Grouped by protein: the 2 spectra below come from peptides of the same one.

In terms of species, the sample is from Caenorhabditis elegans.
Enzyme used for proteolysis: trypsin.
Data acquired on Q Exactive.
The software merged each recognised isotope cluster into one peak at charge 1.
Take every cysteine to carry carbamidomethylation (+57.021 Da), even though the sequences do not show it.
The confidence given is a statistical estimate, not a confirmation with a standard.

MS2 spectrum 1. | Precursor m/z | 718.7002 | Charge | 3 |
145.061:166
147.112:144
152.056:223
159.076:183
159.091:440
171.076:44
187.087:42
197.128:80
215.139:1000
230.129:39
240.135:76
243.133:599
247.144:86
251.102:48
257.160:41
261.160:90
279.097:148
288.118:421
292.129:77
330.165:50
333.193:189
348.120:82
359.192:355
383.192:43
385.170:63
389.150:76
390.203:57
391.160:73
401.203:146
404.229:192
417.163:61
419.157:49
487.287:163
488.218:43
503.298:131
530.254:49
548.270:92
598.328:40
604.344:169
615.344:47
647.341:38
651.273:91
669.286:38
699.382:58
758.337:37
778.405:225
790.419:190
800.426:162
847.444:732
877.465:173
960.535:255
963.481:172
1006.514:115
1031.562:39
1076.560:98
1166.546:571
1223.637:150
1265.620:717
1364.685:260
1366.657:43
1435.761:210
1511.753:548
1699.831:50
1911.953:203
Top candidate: LESAEIFVVCEVYQKPDK
How sure: 99%
Marked peaks: 147.112 y1, 159.076 internal-SA, 215.139 a2, 243.133 b2, 247.144 internal-FV, 257.160 internal-QK, 261.160 internal-IF, 288.118 internal-ESA, 292.129 internal-YQ, 330.165 b3, 359.192 y3, 383.192 b4-H2O, 389.150 internal-VCE, 390.203 internal-EIF, 401.203 b4, 417.163 internal-ESAE, 487.287 y4, 488.218 internal-VVCE, 615.344 y5, 778.405 y6, 877.465 y7, 1006.514 y8, 1166.546 y9, 1265.620 y10, 1364.685 y11, 1511.753 y12, 1911.953 y16

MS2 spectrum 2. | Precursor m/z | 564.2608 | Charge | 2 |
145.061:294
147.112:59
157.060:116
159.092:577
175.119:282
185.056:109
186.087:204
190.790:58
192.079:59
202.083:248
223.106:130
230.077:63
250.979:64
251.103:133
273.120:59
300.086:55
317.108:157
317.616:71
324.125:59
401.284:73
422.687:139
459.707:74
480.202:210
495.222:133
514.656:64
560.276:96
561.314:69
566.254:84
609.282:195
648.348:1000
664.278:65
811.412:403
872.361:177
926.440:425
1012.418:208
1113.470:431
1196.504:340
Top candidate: SNDYSCLIR
How sure: 99%
Marked peaks: 175.119 y1, 185.056 b2-NH3, 202.083 b2, 223.106 internal-YS-CO, 230.077 internal-ND, 251.103 internal-YS, 300.086 b3-NH3, 317.108 b3, 401.284 y3, 561.314 y4, 648.348 y5, 811.412 y6, 926.440 y7

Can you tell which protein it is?
Putative rRNA methyltransferase (CELE_H06I04.3, Q9N5N9).

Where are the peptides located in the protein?
SNDYSCLIR (161-169), LESAEIFVVCEVYQKPDK (188-205).

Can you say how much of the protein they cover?
Sequence coverage: 27/833 residues, 3%.